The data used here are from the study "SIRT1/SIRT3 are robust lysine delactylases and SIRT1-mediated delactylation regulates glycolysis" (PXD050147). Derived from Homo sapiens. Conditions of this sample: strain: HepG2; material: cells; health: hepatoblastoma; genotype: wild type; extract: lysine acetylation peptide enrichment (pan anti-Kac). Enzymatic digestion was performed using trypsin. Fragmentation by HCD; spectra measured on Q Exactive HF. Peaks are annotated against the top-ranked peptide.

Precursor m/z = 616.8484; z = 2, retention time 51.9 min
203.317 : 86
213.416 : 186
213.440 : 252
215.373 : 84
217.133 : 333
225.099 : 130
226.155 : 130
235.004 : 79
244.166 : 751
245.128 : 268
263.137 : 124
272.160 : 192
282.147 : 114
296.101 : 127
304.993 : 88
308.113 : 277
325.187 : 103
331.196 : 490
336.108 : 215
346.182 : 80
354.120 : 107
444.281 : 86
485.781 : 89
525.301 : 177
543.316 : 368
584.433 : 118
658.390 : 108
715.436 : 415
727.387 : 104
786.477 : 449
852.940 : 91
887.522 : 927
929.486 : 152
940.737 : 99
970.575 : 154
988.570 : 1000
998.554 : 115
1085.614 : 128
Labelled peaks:
217.133  a2
226.155  y2-H2O
244.166  y2
245.128  b2
272.160  internal TK(ac)
331.196  y3
346.182  b3
444.281  y4
485.781  y9-H2O 2+
543.316  y10 2+
715.436  y6
786.477  y7
887.522  y8
970.575  y9-H2O
988.570  y9
1085.614  y10
Ranking:
- FPTTATK(ac)ISPK: 99%
Formula: C57H93N13O17
Bond coverage: 8 of 10